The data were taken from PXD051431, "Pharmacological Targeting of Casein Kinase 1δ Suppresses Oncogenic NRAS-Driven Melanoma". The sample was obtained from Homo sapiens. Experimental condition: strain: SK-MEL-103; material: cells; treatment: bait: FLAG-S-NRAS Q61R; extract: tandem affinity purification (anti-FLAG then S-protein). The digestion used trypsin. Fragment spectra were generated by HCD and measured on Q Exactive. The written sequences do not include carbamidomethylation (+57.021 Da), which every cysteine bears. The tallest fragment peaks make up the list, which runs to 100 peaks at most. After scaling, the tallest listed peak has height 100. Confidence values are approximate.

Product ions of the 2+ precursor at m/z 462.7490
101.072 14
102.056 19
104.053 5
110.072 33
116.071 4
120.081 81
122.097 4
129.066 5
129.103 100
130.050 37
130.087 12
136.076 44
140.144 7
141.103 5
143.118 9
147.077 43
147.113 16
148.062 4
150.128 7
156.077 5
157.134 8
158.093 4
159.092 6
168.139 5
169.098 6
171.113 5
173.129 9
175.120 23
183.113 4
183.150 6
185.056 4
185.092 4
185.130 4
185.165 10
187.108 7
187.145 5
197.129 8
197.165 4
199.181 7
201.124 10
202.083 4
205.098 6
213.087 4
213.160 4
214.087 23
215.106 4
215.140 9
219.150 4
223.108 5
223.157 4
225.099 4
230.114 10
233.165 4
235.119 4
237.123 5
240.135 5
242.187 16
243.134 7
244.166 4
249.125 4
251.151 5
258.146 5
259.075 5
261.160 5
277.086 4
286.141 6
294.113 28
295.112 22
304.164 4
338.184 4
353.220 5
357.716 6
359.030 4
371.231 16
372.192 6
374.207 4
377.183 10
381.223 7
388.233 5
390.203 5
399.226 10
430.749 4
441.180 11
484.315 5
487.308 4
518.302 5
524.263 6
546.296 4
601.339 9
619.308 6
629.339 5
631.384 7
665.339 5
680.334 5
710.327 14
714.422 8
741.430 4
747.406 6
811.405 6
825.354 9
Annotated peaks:
immonium Q: 101.072
immonium E: 102.056
immonium M: 104.053
immonium F: 120.081
y_1-18: 129.066
y_1-17: 130.050
y_1: 147.077
y_2-64: 230.114
b_2: 242.187
y_2-17: 277.086
y_2: 294.113
b_3-18: 353.220
b_3: 371.231
internal EIF-18: 372.192
y_3-64: 377.183
internal EIF: 390.203
prec-64^2+: 430.749
y_3: 441.180
b_4: 484.315
internal KEIF: 518.302
y_5-64: 619.308
b_5: 631.384
b_6-64: 714.422
y_6-64: 747.406
y_6: 811.405
Possible identities:
1. LKEIFM(+15.99)Q 0.99
Chemical formula: C42H69N9O12S | Calculated mass: 923.4786 Da | Mass error: +5.2 ppm | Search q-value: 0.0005 | Organism: Homo sapiens | Measured neutral mass: 923.483 Da | Cleavage: one end was not made by the enzyme